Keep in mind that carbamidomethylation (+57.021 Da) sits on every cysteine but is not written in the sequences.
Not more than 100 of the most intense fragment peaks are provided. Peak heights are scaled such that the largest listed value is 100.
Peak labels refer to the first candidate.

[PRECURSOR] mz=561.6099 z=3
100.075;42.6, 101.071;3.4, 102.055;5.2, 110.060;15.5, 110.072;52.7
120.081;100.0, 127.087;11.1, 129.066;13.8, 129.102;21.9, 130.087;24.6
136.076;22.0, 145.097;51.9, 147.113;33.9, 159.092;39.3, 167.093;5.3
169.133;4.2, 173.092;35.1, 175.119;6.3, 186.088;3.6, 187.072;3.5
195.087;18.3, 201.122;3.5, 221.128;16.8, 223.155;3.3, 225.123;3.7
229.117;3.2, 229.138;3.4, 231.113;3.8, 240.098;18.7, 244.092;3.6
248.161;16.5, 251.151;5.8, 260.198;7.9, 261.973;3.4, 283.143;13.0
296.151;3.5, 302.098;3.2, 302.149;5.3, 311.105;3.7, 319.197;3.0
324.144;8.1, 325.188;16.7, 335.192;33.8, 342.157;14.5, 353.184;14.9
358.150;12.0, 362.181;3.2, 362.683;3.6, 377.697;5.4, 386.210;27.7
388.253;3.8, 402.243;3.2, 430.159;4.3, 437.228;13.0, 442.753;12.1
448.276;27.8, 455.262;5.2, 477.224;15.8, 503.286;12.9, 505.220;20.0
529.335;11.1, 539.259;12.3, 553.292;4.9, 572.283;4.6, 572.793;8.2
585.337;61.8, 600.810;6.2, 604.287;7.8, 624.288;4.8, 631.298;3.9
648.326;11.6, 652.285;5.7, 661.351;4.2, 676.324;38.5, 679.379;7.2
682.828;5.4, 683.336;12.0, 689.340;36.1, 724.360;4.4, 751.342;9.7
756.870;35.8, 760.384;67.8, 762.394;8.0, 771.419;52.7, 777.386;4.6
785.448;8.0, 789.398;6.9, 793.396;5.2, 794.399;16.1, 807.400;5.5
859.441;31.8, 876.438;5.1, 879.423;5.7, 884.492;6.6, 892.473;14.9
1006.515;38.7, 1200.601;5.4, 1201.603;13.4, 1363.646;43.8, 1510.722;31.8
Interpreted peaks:
147.113 → y1
260.198 → y2
388.253 → y3
503.286 → y4
689.340 → y6
760.384 → y7
859.441 → y8
1006.515 → y9
572.283 → y10^2+
1200.601 → y11
600.810 → y11^2+
1363.646 → y12
1510.722 → y13
173.092 → b2
129.102 → y1-H2O
130.087 → y1-NH3
302.149 → b3-H2O
145.097 → a2
302.098 → GED internal
342.157 → GHF internal
358.150 → YGH internal
505.220 → FYGH internal
101.071 → imm(Q)
102.055 → imm(E)
110.072 → imm(H)
120.081 → imm(F)
136.076 → imm(Y)
Putative peptide: ATFYGHFVAGEDQIK (secure, 99%)
Modifications: none | Formula: C78H111N19O23 | Error: -1.3 ppm | Share of listed intensity explained: 44% | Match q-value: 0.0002 | From protein: Isoform A of Proline dehydrogenase 1, mitochondrial (slgA, Q04499-2) | Location: 174-188 | Taxon: Drosophila melanogaster | Measured neutral mass: 1681.808 Da | Residues the ladder does not order: A1-T2, G10-E11

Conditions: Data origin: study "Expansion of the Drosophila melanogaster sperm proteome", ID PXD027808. Material from Drosophila melanogaster was analysed. The sample: strain: w1118; material: sperm from seminal vesicles; time: 7 days old; medium: cornmeal medium. The protease used was trypsin. The spectra were recorded on Q Exactive.